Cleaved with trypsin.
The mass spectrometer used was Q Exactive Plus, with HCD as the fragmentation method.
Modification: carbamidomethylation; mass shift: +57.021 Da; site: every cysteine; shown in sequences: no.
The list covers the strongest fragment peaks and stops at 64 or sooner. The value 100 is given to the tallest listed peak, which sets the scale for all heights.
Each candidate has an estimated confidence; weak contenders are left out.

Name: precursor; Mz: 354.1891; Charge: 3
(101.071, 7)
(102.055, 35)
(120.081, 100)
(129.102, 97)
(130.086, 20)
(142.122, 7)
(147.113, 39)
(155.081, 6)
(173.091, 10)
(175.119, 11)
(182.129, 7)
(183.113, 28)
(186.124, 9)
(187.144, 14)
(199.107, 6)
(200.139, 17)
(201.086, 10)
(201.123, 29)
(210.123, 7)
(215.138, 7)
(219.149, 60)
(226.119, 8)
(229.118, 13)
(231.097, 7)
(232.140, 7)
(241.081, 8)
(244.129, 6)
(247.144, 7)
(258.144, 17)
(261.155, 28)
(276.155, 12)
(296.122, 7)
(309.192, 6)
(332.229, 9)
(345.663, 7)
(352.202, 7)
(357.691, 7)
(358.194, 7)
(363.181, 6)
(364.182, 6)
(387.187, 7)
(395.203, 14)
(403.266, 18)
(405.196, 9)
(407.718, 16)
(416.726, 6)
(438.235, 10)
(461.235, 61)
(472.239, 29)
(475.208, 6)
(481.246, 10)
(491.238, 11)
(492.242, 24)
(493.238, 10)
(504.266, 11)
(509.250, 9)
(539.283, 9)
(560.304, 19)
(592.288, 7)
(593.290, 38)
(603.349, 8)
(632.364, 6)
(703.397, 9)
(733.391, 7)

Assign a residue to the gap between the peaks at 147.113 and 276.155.
Gap: 129.042 | Match: glutamate (E) | Residue mass: 129.043

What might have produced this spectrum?
1) VEEAKVEEK: very high

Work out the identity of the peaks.
- 147.113: y1 +K
- 276.155: y2 +E
- 405.196: y3 +E
- 504.266: y4 +V
- 632.364: y5 +K
- 703.397: y6 +A
- 352.202: y6^2
- 416.726: y7^2 +E
- 481.246: y8^2 +E
- 229.118: b2 +VE
- 129.102: y1-18
- 130.086: y1-17
- 258.144: y2-18
- 387.187: y3-18
- 407.718: y7-18^2
- 472.239: y8-18^2
- 539.283: b5-18
- 201.123: a2
- 102.055: immonium E